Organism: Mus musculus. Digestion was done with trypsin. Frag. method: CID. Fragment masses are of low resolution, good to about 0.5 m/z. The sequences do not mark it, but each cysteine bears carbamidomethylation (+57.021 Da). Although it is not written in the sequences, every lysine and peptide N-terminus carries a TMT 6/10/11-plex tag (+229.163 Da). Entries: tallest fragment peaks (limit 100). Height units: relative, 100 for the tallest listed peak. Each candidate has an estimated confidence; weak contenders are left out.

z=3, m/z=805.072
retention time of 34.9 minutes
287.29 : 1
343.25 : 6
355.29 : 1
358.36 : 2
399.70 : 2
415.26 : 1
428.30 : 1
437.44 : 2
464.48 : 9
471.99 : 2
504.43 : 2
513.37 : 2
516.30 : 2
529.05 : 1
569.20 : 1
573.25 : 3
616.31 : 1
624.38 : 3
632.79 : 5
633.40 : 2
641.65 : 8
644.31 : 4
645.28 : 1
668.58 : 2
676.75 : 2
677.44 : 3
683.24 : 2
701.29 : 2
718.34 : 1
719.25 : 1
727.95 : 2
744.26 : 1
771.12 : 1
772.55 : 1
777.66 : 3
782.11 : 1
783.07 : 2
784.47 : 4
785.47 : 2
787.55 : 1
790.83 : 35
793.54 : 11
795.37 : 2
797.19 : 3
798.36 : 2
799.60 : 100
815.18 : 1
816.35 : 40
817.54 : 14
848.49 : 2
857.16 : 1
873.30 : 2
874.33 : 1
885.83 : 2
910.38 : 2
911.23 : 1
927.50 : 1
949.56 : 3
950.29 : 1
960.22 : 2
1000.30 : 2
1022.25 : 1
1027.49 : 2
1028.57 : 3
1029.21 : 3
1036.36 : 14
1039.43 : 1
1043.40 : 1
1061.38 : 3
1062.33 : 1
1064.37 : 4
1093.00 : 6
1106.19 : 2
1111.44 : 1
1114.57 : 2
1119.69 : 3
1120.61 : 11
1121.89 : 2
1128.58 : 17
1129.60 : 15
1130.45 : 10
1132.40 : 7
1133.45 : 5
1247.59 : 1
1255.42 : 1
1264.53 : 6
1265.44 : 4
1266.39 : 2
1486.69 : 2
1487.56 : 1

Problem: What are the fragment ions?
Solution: 343.25 -> y3 | 464.48 -> y8++ | 516.30 -> b4 | 573.25 -> b5 | 641.65 -> y11++ | 644.31 -> b6 | 645.28 -> b6 13C | 701.29 -> b7 | 799.60 -> y15++ | 816.35 -> b8 | 817.54 -> b8 13C | 873.30 -> b9 | 874.33 -> b9 13C | 1028.57 -> y21++ | 1036.36 -> b20++ | 1061.38 -> b11 | 1062.33 -> b11 13C | 1132.40 -> b12 | 1133.45 -> b12 13C

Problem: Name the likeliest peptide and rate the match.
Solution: GAGTGAGDGSTAPQELNNSRPAR
Match confidence: 99%

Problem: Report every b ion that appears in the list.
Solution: b4, b5, b6, b7, b8, b9, b11, b12 and b20.

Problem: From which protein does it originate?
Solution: CUE domain-containing protein 1 (Cuedc1, Q8R3V6), residues 22 to 44.

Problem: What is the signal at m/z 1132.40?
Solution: The ion observed at m/z 1132.40 is b12. It represents the first 12 residues (GAGTGAGDGSTA), charge 1+.

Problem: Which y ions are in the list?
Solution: y3, y8, y11, y15 and y21.